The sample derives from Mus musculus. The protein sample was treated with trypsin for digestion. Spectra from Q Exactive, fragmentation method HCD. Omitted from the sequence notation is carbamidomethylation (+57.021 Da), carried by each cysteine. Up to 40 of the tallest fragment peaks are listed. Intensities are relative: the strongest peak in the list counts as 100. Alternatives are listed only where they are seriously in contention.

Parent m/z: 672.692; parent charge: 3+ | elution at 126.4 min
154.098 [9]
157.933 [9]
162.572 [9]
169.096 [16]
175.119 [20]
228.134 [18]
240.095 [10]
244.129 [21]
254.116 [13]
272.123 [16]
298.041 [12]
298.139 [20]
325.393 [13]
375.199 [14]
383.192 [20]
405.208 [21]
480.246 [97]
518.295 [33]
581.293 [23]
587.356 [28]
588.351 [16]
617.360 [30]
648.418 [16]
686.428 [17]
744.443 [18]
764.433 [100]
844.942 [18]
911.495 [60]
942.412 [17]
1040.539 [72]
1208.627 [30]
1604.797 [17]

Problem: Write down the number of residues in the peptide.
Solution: Length: 18 residues.

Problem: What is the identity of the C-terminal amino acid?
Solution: Arginine [R].

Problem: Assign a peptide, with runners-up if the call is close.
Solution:
  VQTPPAVDPAEFFVLTER | 90%

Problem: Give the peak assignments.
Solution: 175.119: y1; 405.208: y3; 518.295: y4; 617.360: y5; 764.433: y6; 911.495: y7; 1040.539: y8; 1208.627: y10; 228.134: b2; 169.096: internal PA; 298.139: internal PAE; 383.192: internal PAVD; 480.246: internal PPAVD

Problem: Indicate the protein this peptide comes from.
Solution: Small ribosomal subunit protein mS26 (Mrps26, Q80ZS3), residues 42 to 59.

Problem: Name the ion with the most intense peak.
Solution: The peak at m/z 764.433 comes from y6, that is, the last 6 residues (FVLTER), charge 1+.

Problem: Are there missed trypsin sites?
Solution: Zero.

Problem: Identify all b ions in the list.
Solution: b2.